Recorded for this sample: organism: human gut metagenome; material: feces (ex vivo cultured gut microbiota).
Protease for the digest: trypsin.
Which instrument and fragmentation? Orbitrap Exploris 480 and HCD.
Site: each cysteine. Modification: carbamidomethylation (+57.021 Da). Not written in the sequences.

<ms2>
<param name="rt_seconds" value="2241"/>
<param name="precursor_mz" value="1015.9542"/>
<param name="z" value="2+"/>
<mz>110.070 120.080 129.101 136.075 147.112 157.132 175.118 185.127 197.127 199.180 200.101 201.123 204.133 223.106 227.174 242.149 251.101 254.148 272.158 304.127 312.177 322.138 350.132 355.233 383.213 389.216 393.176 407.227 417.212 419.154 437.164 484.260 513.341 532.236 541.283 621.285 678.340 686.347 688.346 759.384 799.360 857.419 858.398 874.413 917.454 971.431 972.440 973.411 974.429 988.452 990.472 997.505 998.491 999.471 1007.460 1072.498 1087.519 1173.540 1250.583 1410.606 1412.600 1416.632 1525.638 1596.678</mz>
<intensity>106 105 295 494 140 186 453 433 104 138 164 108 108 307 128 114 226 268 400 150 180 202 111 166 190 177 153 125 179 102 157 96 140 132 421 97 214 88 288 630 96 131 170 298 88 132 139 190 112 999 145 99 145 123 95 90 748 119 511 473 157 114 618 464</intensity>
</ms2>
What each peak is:
imm(H): 110.070
imm(F): 120.080
imm(Y): 136.075
a2+: 157.132
y1+: 175.118
b2+: 185.127
SY-CO internal: 223.106
SY internal: 251.101
b3-H2O+: 254.148
b3+: 272.158
ASY-H2O internal: 304.127
y2+: 312.177
ASY internal: 322.138
YAD internal: 350.132
y3+: 383.213
ASYA internal: 393.176
b4-H2O+: 417.212
SYAD internal: 437.164
y4+: 484.260
y5+: 541.283
b6+: 621.285
y6+: 688.346
y7+: 759.384
y8+: 874.413
y9-NH3+: 971.431
y9-NH3+ isotope: 972.440
y9+: 988.452
y10+: 1087.519
y11+: 1250.583
y12+: 1410.606
y13+: 1525.638
y14+: 1596.678
Likeliest peptide: LASYADCYVNDAFGTAHR, 99%
Molecular formula: C88H127N25O29S
Calculated monoisotopic mass: 2029.8952 Da
Mass error: -0.7 ppm
Share of listed intensity explained: 70%
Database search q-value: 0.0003
Neutral mass: 2029.894 Da
Order not shown by the fragments: L1-A2